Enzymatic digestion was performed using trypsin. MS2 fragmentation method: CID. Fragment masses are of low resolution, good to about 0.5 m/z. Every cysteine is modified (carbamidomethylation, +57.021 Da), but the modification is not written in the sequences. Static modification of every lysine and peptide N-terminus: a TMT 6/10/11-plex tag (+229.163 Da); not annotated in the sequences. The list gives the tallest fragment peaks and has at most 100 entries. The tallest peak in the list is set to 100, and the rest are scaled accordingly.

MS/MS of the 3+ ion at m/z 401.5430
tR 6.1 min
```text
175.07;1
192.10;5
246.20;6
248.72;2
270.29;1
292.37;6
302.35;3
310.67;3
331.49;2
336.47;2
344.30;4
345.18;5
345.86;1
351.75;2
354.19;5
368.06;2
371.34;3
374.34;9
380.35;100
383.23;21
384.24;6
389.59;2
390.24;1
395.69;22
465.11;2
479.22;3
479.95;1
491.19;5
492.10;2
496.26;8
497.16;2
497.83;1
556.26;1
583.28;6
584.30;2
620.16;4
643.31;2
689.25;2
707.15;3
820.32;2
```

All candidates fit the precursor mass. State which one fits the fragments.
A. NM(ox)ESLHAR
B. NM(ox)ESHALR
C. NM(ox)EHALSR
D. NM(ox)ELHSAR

(A)
The b and y ion matches total 14 for A, 9 for B, 6 for C and 8 for D.

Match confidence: 0.99
Interpreted peaks: y2 246.20 | y3 383.23 | y3++ 192.10 | y4 496.26 | y4++ 248.72 | y5 583.28 | y5++ 292.37 | b1 344.30 | b2 491.19 | b3 620.16 | b4 707.15 | b4++ 354.19 | b5 820.32 | b4-H2O++ 345.18 | prec-H2O+++ 395.69 | y3 isotope 384.24 | b2 isotope 492.10 | y4 isotope 497.16 | y5 isotope 584.30